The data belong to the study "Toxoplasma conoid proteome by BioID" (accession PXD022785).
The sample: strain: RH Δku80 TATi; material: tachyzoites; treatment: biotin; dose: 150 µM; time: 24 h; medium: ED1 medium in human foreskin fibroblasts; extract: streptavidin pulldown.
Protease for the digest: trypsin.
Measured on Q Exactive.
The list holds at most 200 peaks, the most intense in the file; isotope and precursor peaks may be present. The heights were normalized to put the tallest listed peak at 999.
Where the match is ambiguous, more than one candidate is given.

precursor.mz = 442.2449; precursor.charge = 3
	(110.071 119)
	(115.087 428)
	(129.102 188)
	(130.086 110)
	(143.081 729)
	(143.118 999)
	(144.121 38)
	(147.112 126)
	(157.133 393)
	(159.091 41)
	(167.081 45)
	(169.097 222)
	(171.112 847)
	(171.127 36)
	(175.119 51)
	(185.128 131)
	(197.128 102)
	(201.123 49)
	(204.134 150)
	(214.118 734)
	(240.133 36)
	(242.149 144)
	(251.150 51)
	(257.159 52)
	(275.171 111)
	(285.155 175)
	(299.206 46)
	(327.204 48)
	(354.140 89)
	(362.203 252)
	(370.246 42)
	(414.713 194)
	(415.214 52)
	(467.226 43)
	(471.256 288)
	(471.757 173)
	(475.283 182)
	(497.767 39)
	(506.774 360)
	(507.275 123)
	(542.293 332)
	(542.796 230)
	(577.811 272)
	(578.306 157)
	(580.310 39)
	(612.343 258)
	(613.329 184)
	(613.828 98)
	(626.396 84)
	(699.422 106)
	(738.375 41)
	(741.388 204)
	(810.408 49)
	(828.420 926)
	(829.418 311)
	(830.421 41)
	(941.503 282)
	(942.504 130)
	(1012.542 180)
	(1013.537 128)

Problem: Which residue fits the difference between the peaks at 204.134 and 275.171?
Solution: The match is alanine (A): gap 71.037, residue mass 71.037.

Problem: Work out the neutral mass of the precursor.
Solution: Evaluating 3 × (m/z − 1.00728) gives 1323.713 Da.

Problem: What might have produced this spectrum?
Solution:
1) VAAAALSEHLSAGK (very strong, 99%)

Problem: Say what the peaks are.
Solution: 110.071 [immonium H], 115.087 [AA-CO internal], 129.102 [y1-H2O], 130.086 [y1-NH3], 143.081 [AA internal], 143.118 [a2], 144.121 [a2 M+1], 147.112 [y1], 157.133 [AL-CO internal], 171.112 [b2], 185.128 [AL internal], 201.123 [LS internal], 204.134 [y2], 214.118 [AAA internal], 242.149 [b3], 251.150 [HL internal], 257.159 [y3-H2O], 275.171 [y3], 285.155 [AAAA internal], 327.204 [AAAL internal], 354.140 [SEH internal], 362.203 [y4], 414.713 [y8++], 415.214 [y8++ M+1], 467.226 [LSEH internal], 471.256 [y9++], 471.757 [y9++ M+1], 475.283 [y5], 497.767 [y10-H2O++], 506.774 [y10++], 507.275 [y10++ M+1], 542.293 [y11++], 542.796 [y11++ M+1], 577.811 [y12++], 612.343 [y6], 613.329 [y13++], 613.828 [y13++ M+1], 741.388 [y7], 810.408 [y8-H2O], 828.420 [y8], 829.418 [y8 M+1], 830.421 [y8 M+2], 941.503 [y9], 942.504 [y9 M+1], 1012.542 [y10], 1013.537 [y10 M+1]

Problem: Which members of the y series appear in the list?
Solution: y1, y2, y3, y4, y5, y6, y7, y8, y9, y10, y11, y12 and y13.

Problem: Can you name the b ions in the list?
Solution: b2 and b3.